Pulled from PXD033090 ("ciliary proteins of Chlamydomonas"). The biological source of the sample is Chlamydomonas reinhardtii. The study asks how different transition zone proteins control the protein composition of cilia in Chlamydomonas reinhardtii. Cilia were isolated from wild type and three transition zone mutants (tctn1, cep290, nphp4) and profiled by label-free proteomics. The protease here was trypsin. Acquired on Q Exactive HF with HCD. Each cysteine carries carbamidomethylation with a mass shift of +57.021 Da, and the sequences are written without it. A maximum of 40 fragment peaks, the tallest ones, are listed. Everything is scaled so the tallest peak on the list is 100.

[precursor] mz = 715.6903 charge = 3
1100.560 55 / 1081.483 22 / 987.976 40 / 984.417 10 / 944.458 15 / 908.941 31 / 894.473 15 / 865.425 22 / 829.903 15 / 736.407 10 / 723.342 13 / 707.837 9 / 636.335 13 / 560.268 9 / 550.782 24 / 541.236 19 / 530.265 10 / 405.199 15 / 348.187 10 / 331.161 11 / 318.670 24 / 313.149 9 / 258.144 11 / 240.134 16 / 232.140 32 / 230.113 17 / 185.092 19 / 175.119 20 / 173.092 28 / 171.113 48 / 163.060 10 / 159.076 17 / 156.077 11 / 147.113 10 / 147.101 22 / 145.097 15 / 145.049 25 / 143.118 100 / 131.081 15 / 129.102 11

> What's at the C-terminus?
Lysine, i.e. K.

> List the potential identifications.
AVSASAGRPPVAPSSSNSSSSGGK
Est. probability: 0.99

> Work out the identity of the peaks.
y1 (147.11) | y3++ (131.08) | y4 (348.19) | y11 (984.42) | y12 (1081.48) | y12++ (541.24) | y16++ (723.34) | y18++ (829.90) | y19++ (865.43) | y20++ (908.94) | y21++ (944.46) | y22++ (987.98) | b2 (171.11) | b3 (258.14) | b10 (894.47) | y1-H2O (129.10) | y4-NH3 (331.16) | b3-H2O (240.13) | a2 (143.12) | int(SA) (159.08) | int(PS) (185.09) | int(ASA) (230.11)

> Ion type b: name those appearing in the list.
b2, b3 and b10.

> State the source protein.
Ion transport domain-containing protein (CHLRE_09g397142v5, A0A2K3DEN8), residues 2131 to 2154.

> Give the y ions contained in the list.
y1, y3, y4, y11, y12, y16, y18, y19, y20, y21 and y22.

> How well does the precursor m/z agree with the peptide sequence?
A theoretical m/z of 715.6892 puts the error at +1.5 ppm.